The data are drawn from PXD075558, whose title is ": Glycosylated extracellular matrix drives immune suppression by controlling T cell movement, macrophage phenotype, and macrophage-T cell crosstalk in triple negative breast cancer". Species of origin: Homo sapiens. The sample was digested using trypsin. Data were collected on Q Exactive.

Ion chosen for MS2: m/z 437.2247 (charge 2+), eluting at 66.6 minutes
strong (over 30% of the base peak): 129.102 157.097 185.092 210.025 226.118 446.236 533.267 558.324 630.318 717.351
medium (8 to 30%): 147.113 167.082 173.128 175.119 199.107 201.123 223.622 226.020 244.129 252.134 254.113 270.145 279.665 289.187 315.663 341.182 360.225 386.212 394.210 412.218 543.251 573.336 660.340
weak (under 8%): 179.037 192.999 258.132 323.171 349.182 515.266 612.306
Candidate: (carb)-LSPSPSSR (fairly high, 90%)
Modifications: carbamylation on the N-terminus
Calculated monoisotopic mass: 872.4352 Da
Error: -0.4 ppm
Explained intensity: 65%
Bonds covered: 6 of 7
Fragment matches:
  175.12 y1
  349.18 y3
  446.24 y4
  223.62 y4 2+
  533.27 y5
  630.32 y6
  315.66 y6 2+
  717.35 y7
  157.10 b1
  244.13 b2
  341.18 b3
  258.13 y5-H2O 2+
  226.12 b2-H2O
  323.17 b3-H2O
  129.10 a1
  167.08 int(SP-H2O)
  185.09 int(SP)